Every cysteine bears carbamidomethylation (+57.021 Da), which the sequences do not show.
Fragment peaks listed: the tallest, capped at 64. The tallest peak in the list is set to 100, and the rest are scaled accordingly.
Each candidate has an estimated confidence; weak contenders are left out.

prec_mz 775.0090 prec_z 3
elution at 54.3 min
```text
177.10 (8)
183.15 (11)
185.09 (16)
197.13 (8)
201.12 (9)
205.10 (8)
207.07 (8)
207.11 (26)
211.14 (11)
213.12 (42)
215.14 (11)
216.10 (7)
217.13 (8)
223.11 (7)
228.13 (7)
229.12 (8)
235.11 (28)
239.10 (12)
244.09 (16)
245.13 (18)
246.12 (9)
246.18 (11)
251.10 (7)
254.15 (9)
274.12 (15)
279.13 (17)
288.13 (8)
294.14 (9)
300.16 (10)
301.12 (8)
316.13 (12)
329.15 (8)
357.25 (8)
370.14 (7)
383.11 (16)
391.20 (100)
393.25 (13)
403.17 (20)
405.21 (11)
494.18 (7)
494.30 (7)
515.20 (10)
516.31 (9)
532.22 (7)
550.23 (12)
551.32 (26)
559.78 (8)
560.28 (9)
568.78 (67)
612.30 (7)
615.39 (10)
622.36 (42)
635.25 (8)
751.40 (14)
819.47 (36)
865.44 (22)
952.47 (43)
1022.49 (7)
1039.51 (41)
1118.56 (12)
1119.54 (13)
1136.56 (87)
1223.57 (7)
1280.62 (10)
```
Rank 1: FSWESYNEGSPSSNEAGTFVK
Reliability: 0.99
Mods: none
Formula: C103H143N25O37
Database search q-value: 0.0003
Order taken from the database: F1-S2, W3-E4, S5-E8, V20-K21
Peak assignments:
185.09,SP internal
197.13,y3^2+
207.11,a2
216.10,NE-28 internal
223.11,SY-28 internal
235.11,b2
244.09,NE internal
246.12,SW-28 internal
246.18,y2
251.10,SY internal
274.12,SW internal
288.13,WE-28 internal
301.12,NEG internal
316.13,WE internal
393.25,y3
405.21,GTFV internal
494.30,y4
532.22,b4-18
550.23,b4
551.32,y5
559.78,y11-18^2+
560.28,y11-18^2+ isotope
568.78,y11^2+
612.30,y12^2+
622.36,y6
751.40,y7
865.44,y8
952.47,y9
1039.51,y10
1118.56,y11-18
1119.54,y11-17
1136.56,y11
1280.62,y13

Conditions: The sample: organism: Arabidopsis thaliana; strain: Columbia; material: leaf apoplastic fluid; genotype: wild type; extract: Lys-C/trypsin digest. Peptides were produced with trypsin as the protease. Precursors were fragmented using HCD; instrument: Q Exactive.